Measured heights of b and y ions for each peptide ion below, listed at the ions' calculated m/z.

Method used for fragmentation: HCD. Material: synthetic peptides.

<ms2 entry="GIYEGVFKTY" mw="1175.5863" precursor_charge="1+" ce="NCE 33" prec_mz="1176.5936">
<m_z>171.113 283.129 334.176 411.224 463.219 520.240 558.292 619.309 714.382 766.377 843.425 995.520 1006.488</m_z>
<h>11 12 28 82 17 67 86 68 25 22 13 100 20</h>
<ion>"b2+" "y2+" "b3+" "y3+" "b4+" "b5+" "y4+" "b6+" "y6+" "b7+" "y7+" "b9+" "y8+"</ion>
</ms2>

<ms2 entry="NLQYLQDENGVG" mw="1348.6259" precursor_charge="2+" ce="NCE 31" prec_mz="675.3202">
<m_z>175.108 228.134 356.193 519.256 632.340 760.399 875.426 1004.468 1175.533</m_z>
<h>17 38 100 50 29 13 14 10 51</h>
<ion>"y2+" "b2+" "b3+" "b4+" "b5+" "b6+" "b7+" "b8+" "b10+"</ion>
</ms2>

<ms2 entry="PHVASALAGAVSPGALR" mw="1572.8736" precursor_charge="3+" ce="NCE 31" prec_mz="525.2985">
<m_z>175.119 235.119 257.161 282.150 288.203 300.677 334.187 338.692 359.240 374.211 402.722 405.224 416.262 438.240 487.775 513.314 531.291 563.294 600.346 676.378 699.415 747.415 770.452 804.436 827.473 875.473 898.510 974.542</m_z>
<h>8 11 39 2 1 13 4 7 1 14 35 5 11 13 2 84 5 28 100 29 37 10 6 35 26 40 5 3</h>
<ion>"y1+" "b2+" "y5++" "b6++" "y2+" "y6++" "b3+" "b7++" "y3+" "b8++" "b9++" "b4+" "y4+" "b10++" "b11++" "y5+" "b12++" "b6+" "y6+" "b7+" "y7+" "b8+" "y8+" "b9+" "y9+" "b10+" "y10+" "b11+"</ion>
</ms2>

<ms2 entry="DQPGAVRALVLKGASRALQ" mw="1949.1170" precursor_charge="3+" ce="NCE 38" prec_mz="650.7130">
<m_z>147.076 244.093 260.160 341.146 415.746 574.331 645.368 702.389 741.467 805.497 830.484 854.023 943.568 1007.563 1042.637 1120.647 1226.758</m_z>
<h>100 16 12 1 4 3 6 41 3 13 15 83 7 2 3 2 1</h>
<ion>"y1+" "b2+" "y2+" "b3+" "y8++" "y5+" "y6+" "y7+" "y14++" "y16++" "y8+" "y17++" "y9+" "b10+" "y10+" "b11+" "y12+"</ion>
</ms2>

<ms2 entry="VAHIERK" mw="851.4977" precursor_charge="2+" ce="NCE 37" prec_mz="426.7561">
<m_z>147.113 171.113 303.214 308.172 341.703 377.222 432.257 545.341 682.399 753.437</m_z>
<h>46 15 16 27 89 29 39 100 36 17</h>
<ion>"y1+" "b2+" "y2+" "b3+" "y5++" "y6++" "y3+" "y4+" "y5+" "y6+"</ion>
</ms2>

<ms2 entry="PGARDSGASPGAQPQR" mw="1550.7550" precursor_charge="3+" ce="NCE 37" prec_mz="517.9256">
<m_z>155.081 175.119 226.119 356.672 377.204 400.230 528.289 599.326 641.300 656.347 712.337 727.858 753.400 799.369</m_z>
<h>26 19 26 10 48 55 9 17 14 100 39 12 59 31</h>
<ion>"b2+" "y1+" "b3+" "b8++" "y7++" "y3+" "y4+" "y5+" "b7+" "y6+" "b8+" "y15++" "y7+" "b9+"</ion>
</ms2>

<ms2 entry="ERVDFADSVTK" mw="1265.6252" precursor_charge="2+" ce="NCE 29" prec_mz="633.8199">
<m_z>147.113 248.160 286.151 324.161 347.229 359.680 385.219 417.193 434.261 460.709 500.246 510.243 549.288 560.767 569.299 620.325 647.315 718.352 767.393 833.379 882.420 920.411 981.489 1019.479 1120.527</m_z>
<h>40 100 6 1 7 2 2 4 49 14 29 1 5 21 41 6 9 10 16 77 7 53 8 59 24</h>
<ion>"y1+" "y2+" "b2+" "b5++" "y3+" "b6++" "b3+" "b7++" "y4+" "b8++" "b4+" "b9++" "y5+" "b10++" "y10++" "y6+" "b5+" "b6+" "y7+" "b7+" "y8+" "b8+" "y9+" "b9+" "b10+"</ion>
</ms2>

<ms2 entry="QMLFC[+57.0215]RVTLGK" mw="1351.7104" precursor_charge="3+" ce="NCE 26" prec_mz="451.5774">
<m_z>147.113 204.134 260.106 317.218 337.221 417.237 418.266 490.771 517.334 547.313 603.810 612.833 833.466</m_z>
<h>13 15 2 4 6 49 3 100 1 78 13 11 2</h>
<ion>"y1+" "y2+" "b2+" "y3+" "y6++" "y7++" "y4+" "y8++" "y5+" "y9++" "b10++" "y10++" "y7+"</ion>
</ms2>